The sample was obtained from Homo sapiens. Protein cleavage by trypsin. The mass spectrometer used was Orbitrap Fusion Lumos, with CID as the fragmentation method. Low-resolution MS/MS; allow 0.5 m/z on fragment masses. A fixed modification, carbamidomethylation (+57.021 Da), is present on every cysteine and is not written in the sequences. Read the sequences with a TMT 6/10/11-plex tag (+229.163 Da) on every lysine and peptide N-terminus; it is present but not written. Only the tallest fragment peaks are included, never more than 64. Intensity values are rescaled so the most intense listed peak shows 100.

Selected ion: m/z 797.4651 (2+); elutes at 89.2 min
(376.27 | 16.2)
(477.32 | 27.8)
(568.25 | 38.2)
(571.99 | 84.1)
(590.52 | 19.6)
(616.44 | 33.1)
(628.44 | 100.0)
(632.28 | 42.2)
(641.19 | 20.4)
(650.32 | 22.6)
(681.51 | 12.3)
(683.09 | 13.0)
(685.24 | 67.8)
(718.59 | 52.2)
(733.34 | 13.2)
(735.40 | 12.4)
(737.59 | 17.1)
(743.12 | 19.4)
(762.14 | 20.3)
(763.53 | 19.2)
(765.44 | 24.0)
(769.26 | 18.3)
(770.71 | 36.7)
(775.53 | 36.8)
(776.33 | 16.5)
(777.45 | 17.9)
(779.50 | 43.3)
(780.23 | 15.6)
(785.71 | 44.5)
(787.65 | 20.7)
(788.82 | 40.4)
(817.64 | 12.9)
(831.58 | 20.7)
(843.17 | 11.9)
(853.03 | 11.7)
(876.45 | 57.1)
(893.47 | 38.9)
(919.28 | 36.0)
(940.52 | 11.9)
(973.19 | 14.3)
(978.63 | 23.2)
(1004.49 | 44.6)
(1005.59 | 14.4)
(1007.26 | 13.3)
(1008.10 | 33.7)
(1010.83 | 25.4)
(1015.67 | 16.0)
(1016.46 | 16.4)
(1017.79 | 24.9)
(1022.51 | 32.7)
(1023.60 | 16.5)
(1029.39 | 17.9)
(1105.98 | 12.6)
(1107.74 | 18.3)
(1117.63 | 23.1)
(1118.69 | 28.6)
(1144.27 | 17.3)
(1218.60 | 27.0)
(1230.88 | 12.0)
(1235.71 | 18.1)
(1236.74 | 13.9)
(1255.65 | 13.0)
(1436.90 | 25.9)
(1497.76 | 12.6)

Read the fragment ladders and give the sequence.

The precursor ion at m/z 797.4651 carries charge 2+, so its neutral mass is 1592.916 Da.

y series, read from the C-terminus, beginning at water plus a proton (19.018):
y1 376.27: +357.25 = K(+229.16)
y2 477.32: +101.05 = T
y3 590.52: +113.20 = L/I
y4 718.59: +128.07 = Q
y5 831.58: +112.99 = L/I
y6 978.63: +147.05 = F
y7 1107.74: +129.11 = E
y8 1235.71: +127.97 = Q
From the end of the y ladder to the whole peptide (MH+): 358.21 = E with the terminal +229.16

b series, N-terminal end first, starting from the mass of a proton (1.007):
b 616.44: +615.43 = an unassigned stretch
b 876.45: +260.01 = possibly E + M, or F + L/I, or L/I + M(+15.99), or P + Y (order not shown)
b 1004.49: +128.04 = Q
b 1117.63: +113.14 = L/I
b 1218.60: +100.97 = T
The whole peptide (MH+ - H2O) lies 357.31 above the last b ion, matching K(+229.16)

Peptide matched to the spectrum: EQEFLQLTK, computed mass 1592.918 Da. The masses do not tell L from I, so that choice is not read from the ladders.

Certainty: 0.99
Explained peaks: 376.27 = y1 | 477.32 = y2 | 590.52 = y3 | 616.44 = b3 | 718.59 = y4 | 735.40 = a4 | 788.82 = prec-H2O 2+ | 831.58 = y5 | 876.45 = b5 | 978.63 = y6 | 1004.49 = b6 | 1005.59 = b6 M+1 | 1107.74 = y7 | 1117.63 = b7 | 1218.60 = b8 | 1235.71 = y8 | 1236.74 = y8 M+1